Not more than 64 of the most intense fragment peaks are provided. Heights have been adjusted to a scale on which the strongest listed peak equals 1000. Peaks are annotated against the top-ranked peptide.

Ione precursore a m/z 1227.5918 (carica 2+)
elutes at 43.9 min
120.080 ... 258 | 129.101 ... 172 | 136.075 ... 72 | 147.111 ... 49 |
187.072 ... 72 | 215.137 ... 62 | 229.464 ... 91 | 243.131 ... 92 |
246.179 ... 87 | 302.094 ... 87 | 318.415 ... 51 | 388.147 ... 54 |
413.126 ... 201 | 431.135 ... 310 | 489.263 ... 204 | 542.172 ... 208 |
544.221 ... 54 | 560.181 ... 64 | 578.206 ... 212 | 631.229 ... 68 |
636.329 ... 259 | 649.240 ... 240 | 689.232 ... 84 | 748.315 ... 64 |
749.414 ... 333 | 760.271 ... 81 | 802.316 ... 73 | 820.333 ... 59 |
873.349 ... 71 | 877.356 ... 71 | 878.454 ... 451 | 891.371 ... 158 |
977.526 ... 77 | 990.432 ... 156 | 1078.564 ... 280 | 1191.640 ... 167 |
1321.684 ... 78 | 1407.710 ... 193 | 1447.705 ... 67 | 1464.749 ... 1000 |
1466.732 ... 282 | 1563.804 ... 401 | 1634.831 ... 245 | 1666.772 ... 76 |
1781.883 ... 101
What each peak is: 120.080 (immonium F), 129.101 (y1-H2O), 147.111 (y1), 187.072 (internal-GE), 215.137 (a2), 243.131 (b2), 246.179 (y2), 302.094 (internal-EN[+0.9840]G), 431.135 (internal-EN[+0.9840]GE), 489.263 (y4), 544.221 (b5), 636.329 (y5), 749.414 (y6), 802.316 (b7-H2O), 820.333 (b7), 873.349 (b8-H2O), 878.454 (y7), 891.371 (b8), 977.526 (y8), 990.432 (b9), 1078.564 (y9), 1191.640 (y10), 1407.710 (y12), 1447.705 (y13-NH3), 1464.749 (y13), 1563.804 (y14), 1634.831 (y15)
Sequences that fit:
* LEN[+0.9840]GEEFAVGSELTVELFNEVK (probable, 95%)
Mass error: -6.5 ppm
Backbone bonds with an ion: 15 of 21
Protein: Large ribosomal subunit protein uL3 (rplC, Q9KNY4)
Organism: Vibrio cholerae
Precursor neutral mass: 2453.169 Da
Residues whose order the peaks leave open: L1-E2, N3-E5, E6-F7, S11-E12, N19-E20

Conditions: The sample derives from Vibrio cholerae O1 biovar El Tor str. N16961. Recorded for this sample: material: cell lysate immunoprecipitate; genotype: wild type with SPA-tagged vcdP over-expression plasmid; treatment: anti-FLAG pull-down; medium: LB; time: mid-log phase. Proteolysis: trypsin. Run on Q Exactive Plus, fragmented with HCD.